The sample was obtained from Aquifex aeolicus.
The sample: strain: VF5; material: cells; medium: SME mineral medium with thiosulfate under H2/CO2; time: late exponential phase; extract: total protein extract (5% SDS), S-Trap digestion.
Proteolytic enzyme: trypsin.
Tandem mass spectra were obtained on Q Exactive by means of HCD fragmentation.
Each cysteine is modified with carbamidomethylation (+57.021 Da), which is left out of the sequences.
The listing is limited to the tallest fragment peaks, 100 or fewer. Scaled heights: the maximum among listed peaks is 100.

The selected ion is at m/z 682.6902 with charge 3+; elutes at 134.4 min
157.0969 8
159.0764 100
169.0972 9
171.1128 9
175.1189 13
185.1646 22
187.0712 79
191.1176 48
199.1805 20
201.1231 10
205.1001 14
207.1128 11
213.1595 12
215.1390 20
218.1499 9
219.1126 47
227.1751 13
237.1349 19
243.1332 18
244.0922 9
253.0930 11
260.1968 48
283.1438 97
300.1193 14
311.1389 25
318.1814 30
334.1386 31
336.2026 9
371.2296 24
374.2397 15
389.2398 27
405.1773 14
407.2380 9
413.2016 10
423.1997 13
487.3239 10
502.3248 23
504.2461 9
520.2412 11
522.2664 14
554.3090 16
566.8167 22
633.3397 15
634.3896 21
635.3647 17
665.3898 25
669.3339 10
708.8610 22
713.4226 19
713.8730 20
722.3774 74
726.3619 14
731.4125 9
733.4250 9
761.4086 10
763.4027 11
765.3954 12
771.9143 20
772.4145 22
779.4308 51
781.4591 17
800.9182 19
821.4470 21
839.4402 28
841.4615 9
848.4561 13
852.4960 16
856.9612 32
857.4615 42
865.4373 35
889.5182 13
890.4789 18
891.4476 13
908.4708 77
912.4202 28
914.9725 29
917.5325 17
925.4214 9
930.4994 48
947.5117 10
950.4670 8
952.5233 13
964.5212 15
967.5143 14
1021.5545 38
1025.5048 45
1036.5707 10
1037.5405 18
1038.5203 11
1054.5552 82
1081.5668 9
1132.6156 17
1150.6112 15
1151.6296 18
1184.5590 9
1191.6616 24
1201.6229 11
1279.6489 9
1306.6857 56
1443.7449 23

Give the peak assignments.
- y2, 260.20
- y3, 389.24
- y4, 502.32
- y5, 665.39
- y6, 779.43
- y7, 908.47
- y8, 1021.55
- y10, 1191.66
- y11, 1306.69
- y12, 1443.74
- y12^2, 722.38
- y13^2, 771.91
- y14^2, 821.45
- y15^2, 856.96
- y16^2, 930.50
- b2, 187.07
- b3, 334.14
- b4, 405.18
- b5, 504.25
- b9, 912.42
- b10, 1025.50
- y3-H2O, 371.23
- y7-NH3, 891.45
- y13-NH3^2, 763.40
- y15-NH3^2, 848.46
- a2, 159.08
- AV internal, 171.11
- FA-CO internal, 191.12
- II-CO internal, 199.18
- IE-CO internal, 215.14
- FA internal, 219.11
- II internal, 227.18
- VH internal, 237.13
- IE internal, 243.13
- EN internal, 244.09
- HN[+0.9840] internal, 253.09
- FAV internal, 318.18
- VVH internal, 336.20
- AVVH internal, 407.24
- HN[+0.9840]GI internal, 423.20
- IENY internal, 520.24
- y13^2 isotope, 772.41
- y15^2 isotope, 857.46

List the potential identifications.
GEFAVVHN[+0.9840]GIIENYLELK
Est. probability: 0.99

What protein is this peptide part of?
Glutamine--fructose-6-phosphate aminotransferase [isomerizing] (glmS, O66648), residues 93 to 110.

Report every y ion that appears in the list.
y2, y3, y4, y5, y6, y7, y8, y10, y11, y12, y13, y14, y15 and y16.

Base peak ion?
What appears at m/z 159.0764 is a2, namely the first 2 residues (GE), charge 1+, minus CO.